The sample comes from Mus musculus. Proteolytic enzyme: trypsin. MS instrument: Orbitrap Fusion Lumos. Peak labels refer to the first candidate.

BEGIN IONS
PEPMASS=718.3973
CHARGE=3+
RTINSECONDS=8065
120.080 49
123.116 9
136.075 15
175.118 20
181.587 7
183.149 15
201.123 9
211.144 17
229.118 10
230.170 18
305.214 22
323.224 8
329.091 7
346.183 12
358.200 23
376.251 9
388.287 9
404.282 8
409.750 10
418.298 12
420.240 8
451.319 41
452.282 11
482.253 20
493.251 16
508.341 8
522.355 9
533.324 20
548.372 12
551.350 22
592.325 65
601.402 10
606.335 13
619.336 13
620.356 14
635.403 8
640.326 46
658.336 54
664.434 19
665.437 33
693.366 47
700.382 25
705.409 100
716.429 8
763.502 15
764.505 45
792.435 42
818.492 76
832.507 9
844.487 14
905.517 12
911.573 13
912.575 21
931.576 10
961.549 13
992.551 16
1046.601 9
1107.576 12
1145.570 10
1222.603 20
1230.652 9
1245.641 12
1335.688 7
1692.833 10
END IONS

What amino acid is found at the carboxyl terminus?
R (arginine).

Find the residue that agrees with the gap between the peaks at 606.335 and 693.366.
Here the gap is 87.031, a match for serine (S) with its residue mass of 87.032.

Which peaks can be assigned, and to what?
m/z 705.41: b4
m/z 818.49: b5
m/z 592.33: b3
m/z 120.08: F immonium
m/z 693.37: y6
m/z 792.44: y7
m/z 305.21: intact tag
m/z 1222.60: y11
m/z 175.12: y1
m/z 493.25: y4
m/z 992.55: y9
m/z 606.34: y5
m/z 1107.58: y10
m/z 905.52: y8
m/z 346.18: y3
m/z 931.58: b6
m/z 229.12: internal-DL
m/z 376.25: b1
m/z 201.12: internal-SL
m/z 1230.65: b9-18
m/z 1046.60: b7
m/z 1335.69: y12

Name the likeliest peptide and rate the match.
(tmtpro)-ATDLLLDDSLVSLFGNR 0.99

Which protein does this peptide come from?
Peroxiredoxin-5, mitochondrial (Prdx5, P99029), residues 156 to 172.

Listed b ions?
b1, b3, b4, b5, b6 and b7.